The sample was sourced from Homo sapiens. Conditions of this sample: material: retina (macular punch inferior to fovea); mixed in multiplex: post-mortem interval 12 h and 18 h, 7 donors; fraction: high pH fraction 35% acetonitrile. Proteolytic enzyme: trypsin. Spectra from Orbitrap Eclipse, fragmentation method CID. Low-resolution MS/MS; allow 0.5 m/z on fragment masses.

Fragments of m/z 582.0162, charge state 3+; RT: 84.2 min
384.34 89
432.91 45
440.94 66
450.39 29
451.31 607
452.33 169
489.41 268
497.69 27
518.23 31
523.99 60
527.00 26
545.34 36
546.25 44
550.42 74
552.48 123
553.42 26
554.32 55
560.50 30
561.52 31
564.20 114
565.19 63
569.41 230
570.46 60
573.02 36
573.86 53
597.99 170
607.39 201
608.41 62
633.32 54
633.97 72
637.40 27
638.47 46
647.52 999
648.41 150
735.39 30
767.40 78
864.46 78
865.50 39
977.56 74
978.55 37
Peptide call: [TMTpro]-FGLLEIC[Carbamidomethyl]GVK[TMTpro]
Probability correct: 0.99
Modified residues: a TMTpro tag on the N-terminus, carbamidomethylation on C7 and a TMTpro tag on K10; Molecular formula: C68[13C]14H136N14[15N]4O20S; Theoretical neutral mass: 1743.0250 Da; Precursor error: +1.0 ppm; Cleavages seen: 6 of 9; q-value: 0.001; Source protein: Prostaglandin reductase 1 (PTGR1, Q14914); Location: 131-140; Organism: Homo sapiens; Precursor neutral mass: 1743.027 Da; Order not fixed by the main ion series: F1-L4
Assigned peaks: 451.31 (y1); 550.42 (y2); 607.39 (y3); 767.40 (y4); 384.34 (y4++); 440.94 (y5++); 735.39 (b4); 864.46 (b5); 977.56 (b6); 489.41 (b6++); 569.41 (b7++); 597.99 (b8++); 647.52 (b9++); 608.41 (y3 isotope); 865.50 (b5 isotope); 978.55 (b6 isotope)